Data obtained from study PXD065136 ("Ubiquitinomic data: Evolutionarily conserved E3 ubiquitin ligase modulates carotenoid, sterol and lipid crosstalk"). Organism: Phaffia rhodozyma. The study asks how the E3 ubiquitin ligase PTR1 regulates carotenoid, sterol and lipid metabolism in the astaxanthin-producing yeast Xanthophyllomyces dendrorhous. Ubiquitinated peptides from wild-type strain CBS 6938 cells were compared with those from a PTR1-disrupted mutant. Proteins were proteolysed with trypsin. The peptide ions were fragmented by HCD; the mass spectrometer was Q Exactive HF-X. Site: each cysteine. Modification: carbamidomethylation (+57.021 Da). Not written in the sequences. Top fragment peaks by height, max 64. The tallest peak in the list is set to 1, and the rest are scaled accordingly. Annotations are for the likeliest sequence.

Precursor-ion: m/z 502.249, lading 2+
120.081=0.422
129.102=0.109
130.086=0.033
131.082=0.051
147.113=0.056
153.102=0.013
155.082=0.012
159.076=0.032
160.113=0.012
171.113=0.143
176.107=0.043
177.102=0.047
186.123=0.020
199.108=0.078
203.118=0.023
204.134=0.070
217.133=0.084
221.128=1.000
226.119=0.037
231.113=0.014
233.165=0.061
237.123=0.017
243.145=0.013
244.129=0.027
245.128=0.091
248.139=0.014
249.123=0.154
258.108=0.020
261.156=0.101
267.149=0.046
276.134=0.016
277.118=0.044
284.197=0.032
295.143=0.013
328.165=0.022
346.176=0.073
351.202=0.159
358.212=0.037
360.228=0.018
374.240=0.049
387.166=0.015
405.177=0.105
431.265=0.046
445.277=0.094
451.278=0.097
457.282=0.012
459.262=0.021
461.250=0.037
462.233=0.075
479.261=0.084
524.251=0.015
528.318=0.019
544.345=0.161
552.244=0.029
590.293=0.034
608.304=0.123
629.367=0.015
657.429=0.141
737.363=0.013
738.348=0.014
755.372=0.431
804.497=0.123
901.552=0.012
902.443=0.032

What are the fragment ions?
y1 (147.113); y2 (204.134); y3 (351.202); y4 (479.261); y5 (608.304); y6 (755.372); y7 (902.443); b2 (249.123); y1-H2O (129.102); y1-NH3 (130.086); y2-H2O (186.123); y4-H2O (461.250); y4-NH3 (462.233); y5-H2O (590.293); y6-H2O (737.363); y6-NH3 (738.348); b2-H2O (231.113); a2 (221.128); QF-CO internal (248.139); EQ internal (258.108); FF-CO internal (267.149); QF internal (276.134); FE internal (277.118); FF internal (295.143); FEQ-H2O internal (387.166); FEQ internal (405.177); FFEQ internal (552.244); immonium F (120.081)

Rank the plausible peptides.
TFFEQFGK
Assignment confidence: 99%
Another precursor seems to contribute: TPFIVALNK (2+, m/z 501.80): b2 (199.108); y2 (261.156); b3 (346.176); y3 (374.240); y4 (445.277); b4 (459.262); y5 (544.345); b6 (629.367); y6 (657.429); y7 (804.497); y8 (901.552)